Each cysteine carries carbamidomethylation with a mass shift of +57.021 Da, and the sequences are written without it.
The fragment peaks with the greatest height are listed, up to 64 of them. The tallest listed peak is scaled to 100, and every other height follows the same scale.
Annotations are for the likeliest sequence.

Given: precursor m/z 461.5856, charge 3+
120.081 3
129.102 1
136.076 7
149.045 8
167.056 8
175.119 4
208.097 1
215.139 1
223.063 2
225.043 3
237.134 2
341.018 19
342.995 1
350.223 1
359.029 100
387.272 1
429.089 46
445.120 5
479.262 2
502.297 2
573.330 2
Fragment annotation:
- immonium Y, 136.076
- y1, 175.119
- y4, 502.297
- b4, 479.262
- b2, 237.134
- y5, 573.330
- y3, 387.272
- b3, 350.223
Candidates:
#1 VHIEPAYADLVR (confidence 90%)
PTMs: none; Elemental formula: C63H99N17O18; Calculated monoisotopic mass: 1381.7354 Da; Precursor mass error: -0.3 ppm; Matched intensity: 9%; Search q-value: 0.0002

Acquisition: Proteolytic enzyme: trypsin. Spectra from Orbitrap Fusion. These are deconvoluted peaks, so an ion of higher charge, the precursor included, can appear at its 1+ m/z.